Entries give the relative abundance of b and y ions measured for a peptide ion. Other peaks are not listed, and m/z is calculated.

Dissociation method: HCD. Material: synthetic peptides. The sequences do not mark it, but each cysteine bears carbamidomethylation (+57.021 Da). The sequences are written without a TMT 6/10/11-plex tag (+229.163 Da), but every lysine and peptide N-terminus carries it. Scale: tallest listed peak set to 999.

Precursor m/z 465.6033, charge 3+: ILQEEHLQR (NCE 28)
{416.262, 999} = y3 | {553.320, 812} = y4 | {277.164, 780} = y4++ | {456.338, 718} = b2 | {490.274, 593} = b6++ | {713.440, 500} = b4
{584.397, 468} = b3 | {303.178, 437} = y2 | {341.685, 375} = y5++ | {842.482, 375} = b5 | {343.254, 343} = b1 | {175.119, 219} = y1
{682.363, 219} = y5 | {811.406, 187} = y6 | {526.778, 125} = y8++ | {546.816, 94} = b7++ | {610.845, 94} = b8++ | {406.206, 62} = y6++

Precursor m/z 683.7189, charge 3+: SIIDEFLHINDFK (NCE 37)
{752.414, 999} = y4 | {934.508, 779} = b6 | {787.440, 749} = b5 | {523.344, 739} = y2 | {1047.592, 699} = b7 | {865.498, 559} = y5
{658.397, 480} = b4 | {592.829, 350} = b8++ | {501.782, 310} = y6++ | {376.276, 280} = y1 | {638.371, 260} = y3 | {543.370, 160} = b3
{430.286, 150} = b2 | {1002.557, 150} = y6 | {317.202, 90} = b1 | {763.906, 70} = b11++ | {649.371, 50} = b9++ | {706.393, 40} = b10++
{558.324, 30} = y7++ | {631.858, 20} = y8++ | {696.380, 20} = y9++ | {1115.641, 20} = y7 | {1184.651, 20} = b8

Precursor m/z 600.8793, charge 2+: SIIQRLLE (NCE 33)
{527.353, 999} = b7++ | {414.269, 719} = b5++ | {543.370, 569} = b3 | {470.811, 390} = b6++ | {430.286, 320} = b2 | {317.202, 300} = b1
{261.145, 280} = y2 | {771.472, 220} = y6 | {884.556, 210} = y7 | {671.429, 140} = b4 | {658.388, 120} = y5 | {148.060, 100} = y1
{530.330, 60} = y4

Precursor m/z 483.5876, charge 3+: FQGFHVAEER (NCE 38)
{504.241, 999} = y4 | {562.319, 999} = b3 | {603.310, 829} = y5 | {304.162, 819} = y2 | {709.387, 799} = b4 | {175.119, 549} = y1
{423.727, 370} = b5++ | {377.239, 260} = b1 | {505.297, 250} = b2 | {370.688, 210} = y6++ | {740.369, 150} = y6 | {433.204, 120} = y3
{473.261, 50} = b6++ | {846.446, 50} = b5 | {508.779, 30} = b7++ | {944.458, 30} = y8 | {573.301, 20} = b8++ | {444.222, 10} = y7++
{887.437, 10} = y7

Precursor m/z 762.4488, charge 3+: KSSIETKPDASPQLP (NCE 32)
{762.927, 999} = y12++ | {1029.096, 321} = b13++ | {116.071, 297} = y1 | {916.540, 274} = b11++ | {731.466, 190} = b7++ | {837.506, 190} = b9++
{229.155, 143} = y2 | {873.024, 95} = b10++ | {1085.638, 71} = b14++ | {587.428, 59} = b1 | {454.266, 48} = y4 | {502.313, 48} = b5++
{437.792, 36} = b4++ | {381.250, 24} = b3++ | {552.837, 24} = b6++ | {294.218, 12} = b1++ | {337.734, 12} = b2++

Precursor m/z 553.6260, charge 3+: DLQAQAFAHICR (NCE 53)
{345.197, 999} = b1 | {458.281, 589} = b2 | {586.340, 589} = b3 | {175.119, 190} = y1 | {448.234, 160} = y3 | {657.377, 140} = b4
{335.150, 130} = y2 | {585.293, 60} = y4 | {785.435, 60} = b5 | {293.150, 50} = y4++ | {656.330, 50} = y5 | {803.398, 20} = y6
{856.473, 10} = b6 | {874.435, 10} = y7

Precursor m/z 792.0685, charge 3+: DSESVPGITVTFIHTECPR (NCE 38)
{747.372, 999} = b5 | {648.304, 819} = b4 | {901.446, 430} = b7 | {799.352, 350} = y6 | {175.119, 300} = y1 | {561.272, 300} = b3
{1160.552, 280} = y9 | {662.293, 250} = y5 | {912.436, 200} = y7 | {345.197, 190} = b1 | {1059.504, 170} = y8 | {432.202, 130} = y3
{272.172, 120} = y2 | {400.179, 110} = y6++ | {1014.531, 110} = b8 | {1360.668, 100} = y11 | {1259.620, 90} = y10 | {1015.504, 80} = y18++
{1115.578, 50} = b9 | {1530.773, 50} = y13 | {844.425, 30} = b6

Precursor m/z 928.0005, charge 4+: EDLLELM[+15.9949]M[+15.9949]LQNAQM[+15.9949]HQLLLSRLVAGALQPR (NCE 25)
{829.450, 999} = b5 | {1116.623, 999} = y20++ | {1180.653, 999} = y21++